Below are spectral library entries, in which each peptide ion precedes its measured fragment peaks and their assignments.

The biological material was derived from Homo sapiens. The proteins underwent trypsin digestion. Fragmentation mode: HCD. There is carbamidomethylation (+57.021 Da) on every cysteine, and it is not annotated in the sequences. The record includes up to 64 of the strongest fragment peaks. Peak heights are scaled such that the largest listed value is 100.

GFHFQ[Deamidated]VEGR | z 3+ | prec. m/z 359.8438
232.142/100 = y2
120.082/69 = immonium F
343.175/61 = y3-H2O
342.159/55 = b3
618.273/40 = b5
110.073/39 = immonium H
460.255/36 = y4
336.171/35
285.137/27 = internal-FH
175.120/24 = y1
324.148/23 = b3-H2O
396.209/22
158.094/22 = y1-NH3
489.229/21 = b4
172.091/17 = y3-H2O++
345.177/16
177.104/13 = a2
326.149/12
215.116/12 = y2-NH3
453.192/12
590.279/11 = a5
257.142/10 = internal-FH-CO
461.235/9 = a4
183.114/9
295.642/8
414.180/7 = internal-HFQ[Deamidated]
617.288/7
286.637/7 = y5-NH3++
506.255/7
571.289/7 = y5-H2O
322.666/7
276.136/7
736.368/7 = y6
449.234/6
432.207/6 = internal-FHF
425.194/5
116.072/5
253.631/5
302.164/5
700.344/5
717.345/5 = b6
437.220/5 = y7++
589.306/5
471.203/5
307.660/4
600.263/4 = b5-H2O
408.169/4
129.067/4
507.249/4
112.088/4 = immonium R-NH3
396.167/4
115.088/4
277.117/4
230.631/4 = y4++
172.109/4
201.125/4
462.232/3
159.067/3
268.111/3
309.640/3 = b5++
561.253/3 = internal-FHFQ[Deamidated]
130.051/3
424.235/3
272.142/3
Reliability: 99%

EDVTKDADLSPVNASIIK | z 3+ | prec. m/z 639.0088
645.398/100 = y6
841.517/97 = y8
169.135/73
274.121/60
564.315/48
744.470/43 = y7
187.145/42 = y3++
129.103/39 = y1-H2O
246.125/34
890.400/32
856.374/29 = b8-H2O
748.436/29
197.130/29
147.114/28 = y1
368.196/26
209.105/25
732.360/22
1003.496/22
175.120/21
630.317/20
427.186/13 = b4-H2O
928.557/13 = y9
311.173/12 = internal-PVN
255.111/12
260.199/12 = y2
298.143/12
382.212/11 = internal-PVNA
749.292/11
531.356/11 = y5
803.369/11
460.317/11 = y4
245.078/11 = b2
215.140/11
469.246/10 = internal-PVNAS
299.210/10
201.125/10
187.088/10
183.114/9
181.061/9
185.093/9
130.087/9 = y1-NH3
421.265/9 = y8++
741.343/9 = b7-H2O
952.578/9
496.489/9
227.068/9 = b2-H2O
186.089/9
1475.913/9
529.174/9
874.394/9 = b8
1130.578/8
415.148/8
670.309/8 = b6-H2O
136.076/8
409.174/8
644.334/8
1513.260/8
733.354/8
547.297/8
313.026/8
373.285/8 = y3
539.306/7
214.121/7
302.101/7 = internal-DAD
Reliability: 99%

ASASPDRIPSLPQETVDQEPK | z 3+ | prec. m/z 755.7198
585.786/100 = y10++
1095.582/62 = b11
1170.564/34 = y10
975.004/33 = y17++
816.414/22 = y7
1027.026/21
945.455/19 = y8
244.166/19 = y2
226.119/19 = internal-PQ
982.497/17 = b10
1007.492/16
685.355/16
577.275/16 = y10-NH3++
715.356/15 = y6
252.180/14
159.077/13 = b2
212.103/13 = b3-H2O
270.182/13
798.414/11 = b8
501.269/11 = y4
734.379/11 = y13++
1018.519/11 = y18++
690.300/10
1067.586/10 = a11
685.023/10
539.288/10 = b11-H2O++
679.020/9
1073.514/9 = y9
239.095/9
1054.542/8
616.297/8 = y5
317.147/8 = b4
642.330/8 = y11++
1056.492/7 = y9-NH3
272.125/7
576.782/7 = y10-H2O++
355.162/7 = internal-PQE
872.354/5
137.117/5
929.375/4
199.181/4
102.056/4 = immonium E
548.796/4
596.305/4
422.241/4
737.381/4
830.948/4
173.056/4
131.082/4 = a2
779.443/4
934.461/4
871.350/4
927.406/4
926.482/4 = y16++
334.156/4
187.071/4
918.443/4
198.124/3 = internal-PQ-CO
731.371/3
689.803/3
258.145/3
2318.582/3
201.124/3 = internal-SL
120.081/3
Reliability: 99%

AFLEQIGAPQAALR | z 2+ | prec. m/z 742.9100
783.447/100 = y8
655.389/57 = y6
896.534/26 = y9
726.424/17 = y7
219.113/14 = b2
1024.594/12 = y10
702.383/12 = b6
332.197/11 = b3
243.134/11 = internal-LE
589.298/11 = b5
371.192/9 = internal-LEQ
443.230/9 = b4-H2O
120.081/9 = immonium F
461.241/8 = b4
285.135/7
191.118/7 = a2
175.119/6 = y1
1153.633/6 = y11
299.062/5
830.440/5 = b8
272.172/5
556.315/5
288.204/5 = y2
287.176/4
353.182/4 = internal-LEQ-H2O
359.240/4 = y3
187.071/4
415.233/4
657.374/4
398.218/4
806.416/4
684.378/4 = b6-H2O
258.109/3 = internal-EQ
674.390/3 = a6
571.287/3 = b5-H2O
894.419/3
424.219/3
390.201/3 = internal-FLE
677.402/3
878.438/3
261.160/3 = internal-FL
685.364/3
310.175/3
627.289/3
240.098/3 = internal-EQ-H2O
894.901/3
433.245/3 = a4
159.091/3
530.325/2
170.045/2
869.412/2
500.250/2
147.112/2
430.276/2 = y4
759.401/2 = b7
129.102/2
1106.530/2
460.255/2
893.438/2
987.934/2
586.325/2
130.050/2
136.076/2
410.204/2
Reliability: 90%